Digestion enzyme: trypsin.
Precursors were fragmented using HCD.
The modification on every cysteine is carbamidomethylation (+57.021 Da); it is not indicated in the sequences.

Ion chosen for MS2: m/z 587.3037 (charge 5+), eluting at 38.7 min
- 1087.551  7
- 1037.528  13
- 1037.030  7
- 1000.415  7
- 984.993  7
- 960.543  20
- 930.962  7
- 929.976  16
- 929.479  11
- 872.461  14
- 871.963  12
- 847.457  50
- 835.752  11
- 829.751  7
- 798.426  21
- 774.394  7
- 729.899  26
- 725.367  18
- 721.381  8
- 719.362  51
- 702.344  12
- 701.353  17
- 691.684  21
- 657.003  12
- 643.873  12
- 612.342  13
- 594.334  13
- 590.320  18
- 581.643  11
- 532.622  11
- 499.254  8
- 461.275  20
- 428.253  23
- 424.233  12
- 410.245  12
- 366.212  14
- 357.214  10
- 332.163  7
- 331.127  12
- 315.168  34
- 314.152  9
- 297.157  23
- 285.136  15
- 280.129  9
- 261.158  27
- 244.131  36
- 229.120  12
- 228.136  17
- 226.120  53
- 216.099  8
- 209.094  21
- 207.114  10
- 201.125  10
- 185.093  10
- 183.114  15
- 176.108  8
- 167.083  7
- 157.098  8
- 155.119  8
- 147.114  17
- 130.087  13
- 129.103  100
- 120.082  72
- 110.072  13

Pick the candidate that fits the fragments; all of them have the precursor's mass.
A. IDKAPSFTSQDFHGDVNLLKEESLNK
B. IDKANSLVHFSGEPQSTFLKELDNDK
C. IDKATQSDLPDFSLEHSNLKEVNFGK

Option A.

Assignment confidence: firm, 99%
Assignments:
147.11 → y1
261.16 → y2
461.28 → y4
590.32 → y5
719.36 → y6
847.46 → y7
424.23 → y7(2+)
960.54 → y8
594.33 → y10(2+)
643.87 → y11(2+)
729.90 → y13(2+)
798.43 → y14(2+)
532.62 → y14(3+)
871.96 → y15(2+)
581.64 → y15(3+)
929.48 → y16(2+)
1037.03 → y18(2+)
691.68 → y18(3+)
1087.55 → y19(2+)
725.37 → y19(3+)
774.39 → y20(3+)
835.75 → y22(3+)
229.12 → b2
357.21 → b3
428.25 → b4
612.34 → b6
129.10 → y1-H2O
130.09 → y1-NH3
244.13 → y2-NH3
701.35 → y6-H2O
721.38 → y13-NH3(2+)
984.99 → y17-NH3(2+)
410.25 → b4-H2O
201.13 → a2
157.10 → internal-PS-CO
167.08 → internal-PS-H2O
185.09 → internal-PS
216.10 → internal-SQ
228.14 → internal-NL
285.14 → internal-FH
314.15 → internal-PSF-H2O
315.17 → internal-DKA
331.13 → internal-SQD
332.16 → internal-PSF
110.07 → imm(H)
120.08 → imm(F)
872.46 → y15(2+)+i
929.98 → y16(2+)+i
1037.53 → y18(2+)+i